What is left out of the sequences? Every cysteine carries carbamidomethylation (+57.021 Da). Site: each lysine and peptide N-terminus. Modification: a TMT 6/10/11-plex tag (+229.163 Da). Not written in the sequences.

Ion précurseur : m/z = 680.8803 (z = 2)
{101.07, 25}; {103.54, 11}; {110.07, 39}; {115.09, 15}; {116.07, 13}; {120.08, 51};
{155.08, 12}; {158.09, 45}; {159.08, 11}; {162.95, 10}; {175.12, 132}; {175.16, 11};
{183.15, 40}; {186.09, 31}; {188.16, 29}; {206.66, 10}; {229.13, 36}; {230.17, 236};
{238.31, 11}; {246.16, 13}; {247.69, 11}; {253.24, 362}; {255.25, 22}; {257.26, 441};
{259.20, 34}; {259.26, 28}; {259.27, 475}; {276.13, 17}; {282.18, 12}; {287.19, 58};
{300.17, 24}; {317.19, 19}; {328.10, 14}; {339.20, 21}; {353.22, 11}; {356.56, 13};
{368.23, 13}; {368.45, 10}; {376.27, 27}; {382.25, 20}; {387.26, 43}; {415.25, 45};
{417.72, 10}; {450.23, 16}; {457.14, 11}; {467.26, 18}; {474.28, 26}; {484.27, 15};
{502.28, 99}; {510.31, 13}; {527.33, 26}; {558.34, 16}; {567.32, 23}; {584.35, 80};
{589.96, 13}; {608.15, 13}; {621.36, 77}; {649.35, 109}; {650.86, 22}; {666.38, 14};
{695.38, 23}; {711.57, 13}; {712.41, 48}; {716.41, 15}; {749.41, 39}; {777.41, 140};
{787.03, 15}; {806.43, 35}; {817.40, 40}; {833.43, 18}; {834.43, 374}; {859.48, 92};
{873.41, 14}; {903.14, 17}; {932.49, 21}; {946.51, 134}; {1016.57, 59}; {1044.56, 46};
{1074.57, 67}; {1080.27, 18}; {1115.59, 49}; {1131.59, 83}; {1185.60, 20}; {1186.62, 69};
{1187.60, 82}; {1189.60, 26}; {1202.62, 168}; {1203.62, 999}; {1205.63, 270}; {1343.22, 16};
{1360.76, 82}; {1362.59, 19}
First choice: GQSFQGPLAAR (0.99)
Modified residues: only the fixed ones
Elemental formula: C57[13C]4H98N17[15N]O17
Calculated mass: 1359.7462 Da
Mass error: -0.1 ppm
Matched intensity: 39%
Backbone bonds with an ion: 9 of 10
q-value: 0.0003
Protein match: Glycerol-3-phosphate dehydrogenase [NAD(+)] (MGAL_10B089656, A0A8B6H6J5)
Protein's organism: Mytilus galloprovincialis
Order not fixed by the main ion series: P7-L8
Peak annotations:
175.12 → y1 +R
246.16 → y2 +A
317.19 → y3 +A
527.33 → y5 +PL
584.35 → y6 +G
712.41 → y7 +Q
859.48 → y8 +F
946.51 → y9 +S
1074.57 → y10 +Q
287.19 → b1 +G
415.25 → b2 +Q
502.28 → b3 +S
649.35 → b4 +F
777.41 → b5 +Q
834.43 → b6 +G
1044.56 → b8 +PL
158.09 → y1-NH3
229.13 → y2-NH3
300.17 → y3-NH3
510.31 → y5-NH3
567.32 → y6-NH3
695.38 → y7-NH3
484.27 → b3-H2O
817.40 → b6-NH3
259.20 → a1
387.26 → a2
474.28 → a3
621.36 → a4
749.41 → a5
806.43 → a6
1016.57 → a8
1360.76 → p
282.18 → PLA internal
339.20 → GPLA internal
353.22 → PLAA internal
101.07 → imm. Q
120.08 → imm. F
230.17 → cleaved tag

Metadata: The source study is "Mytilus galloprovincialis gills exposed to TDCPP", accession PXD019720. Species of origin: Mytilus galloprovincialis. Sample conditions: run type: fraction series; material: gills; mixed conditions: control, solvent control (acetone) and TDCPP 10 µg/L at 7 and 28 days; extract: high pH reversed-phase peptide fraction; fraction: fraction 6. The proteins underwent trypsin digestion. Analysis was carried out on LTQ Orbitrap Elite.